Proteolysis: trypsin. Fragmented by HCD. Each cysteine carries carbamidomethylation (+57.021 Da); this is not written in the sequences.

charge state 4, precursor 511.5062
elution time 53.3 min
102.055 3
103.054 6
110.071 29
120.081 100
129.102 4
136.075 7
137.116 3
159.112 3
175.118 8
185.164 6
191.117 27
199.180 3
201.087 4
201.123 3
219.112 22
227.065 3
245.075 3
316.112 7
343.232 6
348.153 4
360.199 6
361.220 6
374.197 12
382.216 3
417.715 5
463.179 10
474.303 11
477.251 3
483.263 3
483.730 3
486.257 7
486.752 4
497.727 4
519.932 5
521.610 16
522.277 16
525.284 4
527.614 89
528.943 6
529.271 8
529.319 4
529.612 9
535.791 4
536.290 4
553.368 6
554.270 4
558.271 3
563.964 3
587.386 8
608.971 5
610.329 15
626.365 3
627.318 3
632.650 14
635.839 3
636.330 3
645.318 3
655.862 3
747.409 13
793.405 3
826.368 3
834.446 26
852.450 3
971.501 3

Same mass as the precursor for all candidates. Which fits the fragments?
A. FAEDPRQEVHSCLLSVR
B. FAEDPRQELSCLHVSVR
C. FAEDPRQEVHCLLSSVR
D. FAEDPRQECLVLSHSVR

FAEDPRQEVHSCLLSVR (A). Matched b and y ions: 15 for A, 9 for B, 12 for C and 9 for D.

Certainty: confident, 99%
Peak annotations: imm E (102.06), imm H (110.07), imm F (120.08), y1 (175.12), a2 (191.12), int(AE) (201.09), int(LS) (201.12), b2 (219.11), int(ED-H2O) (227.07), int(ED) (245.08), int(AED) (316.11), b3 (348.15), y3 (361.22), int(PRQ) (382.22), b4 (463.18), y4 (474.30), y8-H2O^2 (477.25), y8^2 (486.26), y13^3 (527.61), y9^2 (535.79), y9^2 isotope (536.29), y5 (587.39), y15^3 (608.97), int(PRQEV) (610.33), y16^3 (632.65), y6 (747.41), y7 (834.45), y8 (971.50)